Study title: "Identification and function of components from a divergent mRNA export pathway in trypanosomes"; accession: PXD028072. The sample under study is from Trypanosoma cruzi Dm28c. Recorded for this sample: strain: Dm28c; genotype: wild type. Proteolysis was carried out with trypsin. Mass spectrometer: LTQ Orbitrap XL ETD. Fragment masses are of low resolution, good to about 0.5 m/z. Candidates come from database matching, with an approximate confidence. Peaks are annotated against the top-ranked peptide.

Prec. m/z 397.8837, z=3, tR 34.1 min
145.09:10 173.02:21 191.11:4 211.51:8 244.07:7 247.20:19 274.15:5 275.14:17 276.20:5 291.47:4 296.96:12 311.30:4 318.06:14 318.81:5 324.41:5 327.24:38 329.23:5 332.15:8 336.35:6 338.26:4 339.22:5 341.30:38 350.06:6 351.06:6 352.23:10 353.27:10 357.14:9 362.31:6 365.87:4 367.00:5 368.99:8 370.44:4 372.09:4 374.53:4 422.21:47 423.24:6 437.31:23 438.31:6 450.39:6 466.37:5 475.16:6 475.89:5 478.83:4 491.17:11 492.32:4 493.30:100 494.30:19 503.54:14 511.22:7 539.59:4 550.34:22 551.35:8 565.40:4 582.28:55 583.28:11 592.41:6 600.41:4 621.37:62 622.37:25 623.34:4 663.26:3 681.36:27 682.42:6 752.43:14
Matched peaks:
* 275.14 = y3 +GAK
* 422.21 = y4 +F
* 211.51 = y4++
* 493.30 = y5 +A
* 247.20 = y5++
* 592.41 = y6 +V
* 296.96 = y6++
* 663.26 = y7 +A
* 332.15 = y7++
* 503.54 = y10++ +KVD
* 600.41 = b6
* 511.22 = b5-H2O
* 582.28 = b6-H2O
* 681.36 = b7-H2O
* 341.30 = b7-H2O++
* 752.43 = b8-H2O
* 423.24 = y4 isotope
* 494.30 = y5 isotope
* 583.28 = b6-H2O isotope
* 682.42 = b7-H2O isotope
Proposed peptide: EGKVDAVAFGAK - 0.99
Molecular formula: C53H86N14O17
Explained intensity: 50%
From protein: Prostaglandin F2alpha synthase (TCDM_00059, V5BT91)